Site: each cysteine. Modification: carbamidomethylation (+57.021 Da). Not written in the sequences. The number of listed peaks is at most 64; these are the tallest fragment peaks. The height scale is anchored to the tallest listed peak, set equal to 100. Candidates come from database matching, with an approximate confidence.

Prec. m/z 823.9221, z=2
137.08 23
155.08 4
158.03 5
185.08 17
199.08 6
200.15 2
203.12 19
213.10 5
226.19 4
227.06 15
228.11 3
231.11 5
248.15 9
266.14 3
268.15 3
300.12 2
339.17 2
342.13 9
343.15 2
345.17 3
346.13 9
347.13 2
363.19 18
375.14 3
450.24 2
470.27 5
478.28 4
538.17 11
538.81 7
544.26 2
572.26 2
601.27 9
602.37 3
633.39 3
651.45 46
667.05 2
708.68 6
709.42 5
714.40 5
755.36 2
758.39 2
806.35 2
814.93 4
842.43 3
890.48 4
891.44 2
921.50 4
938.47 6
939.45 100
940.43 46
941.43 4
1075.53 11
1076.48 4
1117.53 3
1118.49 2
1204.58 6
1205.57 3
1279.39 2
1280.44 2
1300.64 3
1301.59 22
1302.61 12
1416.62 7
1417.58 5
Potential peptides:
#1 MVDPEK(+8)PQLGMIDR(+10), 0.99
Matched intensity: 67% | Bond coverage: 11 of 13 | Organism: Homo sapiens | Neutral mass: 1645.830 Da | Order not shown by the fragments: G10-I12
Ion assignments:
* 185.08 = y1
* 203.12 = a2
* 213.10 = b2-H2O
* 231.11 = b2
* 300.12 = y2
* 346.13 = b3
* 470.27 = y8^2
* 538.17 = y9^2
* 572.26 = b5
* 601.27 = y5
* 602.37 = y5+i
* 651.45 = y11^2
* 714.40 = y6
* 758.39 = y13^2
* 814.93 = prec-H2O^2
* 842.43 = y7
* 921.50 = y8-H2O
* 939.45 = y8
* 940.43 = y8+i
* 1075.53 = y9
* 1076.48 = y9+i
* 1204.58 = y10
* 1205.57 = y10+i
* 1301.59 = y11
* 1302.61 = y11+i
* 1416.62 = y12
* 1417.58 = y12+i

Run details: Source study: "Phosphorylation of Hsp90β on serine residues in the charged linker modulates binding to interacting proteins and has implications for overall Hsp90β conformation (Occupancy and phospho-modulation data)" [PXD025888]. Species: Homo sapiens. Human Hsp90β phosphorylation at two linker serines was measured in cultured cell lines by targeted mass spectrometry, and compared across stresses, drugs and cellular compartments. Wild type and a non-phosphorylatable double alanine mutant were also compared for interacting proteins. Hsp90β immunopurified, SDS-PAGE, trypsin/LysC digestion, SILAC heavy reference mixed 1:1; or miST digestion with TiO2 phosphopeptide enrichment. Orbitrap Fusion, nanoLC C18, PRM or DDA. The peptides were measured on Orbitrap Fusion. Fragment masses are of low resolution, good to about 0.5 m/z.